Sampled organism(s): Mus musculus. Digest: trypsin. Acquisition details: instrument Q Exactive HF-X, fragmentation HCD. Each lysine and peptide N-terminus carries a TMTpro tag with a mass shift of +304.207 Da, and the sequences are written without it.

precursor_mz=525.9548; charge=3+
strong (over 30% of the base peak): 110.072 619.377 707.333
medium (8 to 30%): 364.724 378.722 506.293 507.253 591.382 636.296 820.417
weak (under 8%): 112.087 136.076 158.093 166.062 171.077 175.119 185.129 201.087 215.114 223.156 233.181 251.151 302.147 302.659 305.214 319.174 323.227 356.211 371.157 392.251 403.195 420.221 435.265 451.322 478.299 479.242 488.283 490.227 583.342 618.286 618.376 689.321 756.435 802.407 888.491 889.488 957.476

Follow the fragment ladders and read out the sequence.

Precursor: m/z 525.9548; charge: 3+; neutral mass: 1574.843 Da.

For the y series, read from the C-terminus and start from water plus a proton (19.018):
y1 175.119: +156.101 = R
y3 319.174: +144.055 = tentatively G + S, order unknown
y4 420.221: +101.047 = T
y5 507.253: +87.032 = S
y6 636.296: +129.043 = E
y7 707.333: +71.037 = A
y8 820.417: +113.084 = L/I
y9 957.476: +137.059 = H
From: last y ion; to: whole peptide (MH+); difference: 618.37 = residues not identified by this step

b-ion ladder, read starting at the N-terminus, from a single proton (1.007):
b1 392.251: +391.244 = S with the terminal +304.21
b2 506.293: +114.042 = N
b3 619.377: +113.084 = L/I
b4 756.435: +137.058 = H

These singly charged ions give only part of the sequence: SNLHLAEST[144.055]R. Each L may be isoleucine.

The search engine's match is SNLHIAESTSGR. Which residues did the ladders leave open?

The gap of 144.055 is SG, calculated 144.053.
The whole peptide comes to 1574.834 Da, against 1574.843 measured.

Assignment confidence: secure
Matched peaks:
m/z 110.07: H immonium
m/z 112.09: R-NH3 immonium
m/z 158.09: y1-NH3
m/z 175.12: y1
m/z 185.13: int(IA)
m/z 201.09: int(AE)
m/z 215.11: y2-NH3
m/z 223.16: int(LH-CO)
m/z 251.15: int(LH)
m/z 302.15: y3-NH3
m/z 305.21: whole tag
m/z 319.17: y3
m/z 378.72: b4++
m/z 392.25: b1
m/z 403.20: y4-NH3
m/z 420.22: y4
m/z 435.27: b5++
m/z 478.30: a2
m/z 479.24: y9++
m/z 488.28: b2-H2O
m/z 490.23: y5-NH3
m/z 506.29: b2
m/z 507.25: y5
m/z 591.38: a3
m/z 618.29: y6-H2O
m/z 619.38: b3
m/z 636.30: y6
m/z 689.32: y7-H2O
m/z 707.33: y7
m/z 756.44: b4
m/z 802.41: y8-H2O
m/z 820.42: y8
m/z 957.48: y9